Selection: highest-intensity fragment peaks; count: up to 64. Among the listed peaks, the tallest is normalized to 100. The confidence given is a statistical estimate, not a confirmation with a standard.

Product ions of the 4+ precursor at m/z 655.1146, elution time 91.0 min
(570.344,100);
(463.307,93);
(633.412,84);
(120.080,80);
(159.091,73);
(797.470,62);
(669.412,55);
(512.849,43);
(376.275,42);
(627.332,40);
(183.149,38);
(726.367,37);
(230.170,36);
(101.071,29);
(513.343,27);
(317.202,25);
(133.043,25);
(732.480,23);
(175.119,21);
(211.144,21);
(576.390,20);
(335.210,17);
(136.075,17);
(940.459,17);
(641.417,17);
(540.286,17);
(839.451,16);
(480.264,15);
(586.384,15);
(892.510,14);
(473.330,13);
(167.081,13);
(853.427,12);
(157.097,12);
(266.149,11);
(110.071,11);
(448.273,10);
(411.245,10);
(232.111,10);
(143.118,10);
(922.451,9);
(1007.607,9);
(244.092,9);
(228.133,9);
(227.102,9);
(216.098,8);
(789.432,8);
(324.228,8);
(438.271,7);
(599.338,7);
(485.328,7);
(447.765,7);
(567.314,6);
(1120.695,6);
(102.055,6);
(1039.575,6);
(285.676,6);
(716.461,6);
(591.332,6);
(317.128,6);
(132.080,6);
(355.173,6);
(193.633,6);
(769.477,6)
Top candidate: [+229.1629]-SPVGVQPILNENTFC[+57.0215]VGLSK[+229.1629] (very high)
PTMs: a TMT 6/10/11-plex tag on the N-terminus, carbamidomethylation on C15 and a TMT 6/10/11-plex tag on K20; Chemical formula: C111[13C]8H195N27[15N]2O34S; Calculated mass: 2616.4351 Da; Mass error: -2.2 ppm; Intensity explained: 62%; Bond coverage: 13 of 19; Neutral mass: 2616.429 Da; Order not fixed by the main ion series: P2-G4, P7-I8, N10-T13
Identified fragments:
immonium Q 101.07
immonium E 102.06
immonium F 120.08
immonium C(cam) 133.04
int VG 157.10
int PI-CO 183.15
int PI 211.14
int NT 216.10
int VQ 228.13
cleaved tag 230.17
int NE 244.09
int C[+57.0215]VG 317.13
b1 317.20
int PIL 324.23
y1 376.28
int VQPI 438.27
y2 463.31
a3 485.33
int PILNE 567.31
b4 570.34
y3 576.39
y4 633.41
a5 641.42
b5 669.41
y5 732.48
a6 769.48
b6 797.47
y6 892.51
b8 1007.61
y7 1039.58
b9 1120.70
Looks chimeric with: [+229.1629]-SYFPESWLWEVHR/3 at m/z 655.67, with y1 175.12, y3 411.25, b2 480.26, y4 540.29, b3 627.33, y5 726.37, y6 839.45, b5 853.43, b6 940.46

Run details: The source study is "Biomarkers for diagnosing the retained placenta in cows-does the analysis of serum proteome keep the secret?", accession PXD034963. The sample was taken from Bos taurus. Sample conditions: material: serum; time: 12-24 h after calving; mixed groups: retained placenta and physiologic puerperium samples plus pooled internal standard. Enzyme used for proteolysis: trypsin. Acquisition was done on Q Exactive.